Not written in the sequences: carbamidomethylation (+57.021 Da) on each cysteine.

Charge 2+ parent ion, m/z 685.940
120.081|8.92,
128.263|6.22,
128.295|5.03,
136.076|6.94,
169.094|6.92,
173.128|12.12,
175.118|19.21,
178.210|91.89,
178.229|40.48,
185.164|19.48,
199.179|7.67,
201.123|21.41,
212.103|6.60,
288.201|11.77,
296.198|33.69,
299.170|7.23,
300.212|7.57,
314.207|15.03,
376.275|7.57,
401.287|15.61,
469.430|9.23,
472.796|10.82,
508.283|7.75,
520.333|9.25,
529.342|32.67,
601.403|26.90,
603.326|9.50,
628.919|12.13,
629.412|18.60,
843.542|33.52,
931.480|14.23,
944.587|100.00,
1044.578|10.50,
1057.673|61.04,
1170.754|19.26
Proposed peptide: LSILTK(+114.04)SLLLR (99%)
Formula: C62H115N17O17 | Share of listed intensity explained: 58% | Protein match: Transcription termination factor 2 (TTF2, Q9UNY4) | Taxon: Homo sapiens | Neutral mass: 1369.865 Da | Order not fixed by the main ion series: L1-S2, S7-L8
Peak annotations:
120.081|8.92 [none],
128.263|6.22 [none],
128.295|5.03 [none],
136.076|6.94 [none],
169.094|6.92 [none],
173.128|12.12 [a2],
175.118|19.21 [y1],
178.210|91.89 [none],
178.229|40.48 [none],
185.164|19.48 [none],
199.179|7.67 [none],
201.123|21.41 [b2],
212.103|6.60 [none],
288.201|11.77 [y2],
296.198|33.69 [b3-H2O],
299.170|7.23 [none],
300.212|7.57 [none],
314.207|15.03 [b3],
376.275|7.57 [none],
401.287|15.61 [y3],
469.430|9.23 [none],
472.796|10.82 [y7 2+],
508.283|7.75 [none],
520.333|9.25 [y8-H2O 2+],
529.342|32.67 [y8 2+],
601.403|26.90 [y5],
603.326|9.50 [none],
628.919|12.13 [none],
629.412|18.60 [none],
843.542|33.52 [y6],
931.480|14.23 [none],
944.587|100.00 [y7],
1044.578|10.50 [none],
1057.673|61.04 [y8],
1170.754|19.26 [y9]

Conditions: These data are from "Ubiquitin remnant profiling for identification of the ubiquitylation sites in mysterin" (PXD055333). Sample organism: Homo sapiens. Sample conditions: strain: HEK293T; material: cells; genotype: mysterin wild type overexpression; extract: K-ε-GG ubiquitin remnant peptide enrichment. Protease used: trypsin. Tandem mass spectra were obtained on Orbitrap Fusion Lumos by means of HCD fragmentation.